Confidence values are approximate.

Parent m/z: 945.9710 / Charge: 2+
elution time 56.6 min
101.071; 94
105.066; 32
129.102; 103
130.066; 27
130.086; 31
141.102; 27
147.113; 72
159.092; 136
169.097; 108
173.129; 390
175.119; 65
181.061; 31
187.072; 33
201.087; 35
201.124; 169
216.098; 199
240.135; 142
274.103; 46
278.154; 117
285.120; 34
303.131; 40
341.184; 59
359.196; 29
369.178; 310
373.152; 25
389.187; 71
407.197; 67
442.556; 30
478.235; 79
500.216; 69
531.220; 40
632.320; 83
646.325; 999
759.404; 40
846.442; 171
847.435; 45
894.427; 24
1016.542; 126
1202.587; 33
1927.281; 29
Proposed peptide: TVSQSGEWAVSIPAAEMK
Certainty: 99%
Mods: none
Chemical formula: C82H131N21O28S
Calculated monoisotopic mass: 1889.9193 Da
Mass error: +4.3 ppm
Explained intensity: 88%
Backbone bonds with an ion: 9 of 17
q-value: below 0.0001
Order not fixed by the main ion series: T1-V2, S3-W8, A9-V10, P13-A14
What each peak is: Imm-Q at 101.07, y1-H2O at 129.10, y1-NH3 at 130.09, PA-CO internal at 141.10, y1 at 147.11, Imm-W at 159.09, PA internal at 169.10, a2 at 173.13, GE internal at 187.07, AE internal at 201.09, b2 at 201.12, SQ internal at 216.10, PAA internal at 240.14, SGE internal at 274.10, y2 at 278.15, SQS-H2O internal at 285.12, SQS internal at 303.13, PAAE internal at 369.18, GEW internal at 373.15, y3-H2O at 389.19, y3 at 407.20, y4 at 478.24, PAAEM internal at 500.22, y6 at 646.33, y7 at 759.40, y8 at 846.44, y10 at 1016.54

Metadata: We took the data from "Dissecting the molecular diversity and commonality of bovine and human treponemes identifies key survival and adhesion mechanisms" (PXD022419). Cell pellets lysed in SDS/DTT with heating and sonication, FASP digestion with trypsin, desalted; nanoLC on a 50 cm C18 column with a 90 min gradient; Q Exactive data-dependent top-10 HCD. Sample details: material: cell pellet. Protease used: trypsin. Instrument: Q Exactive.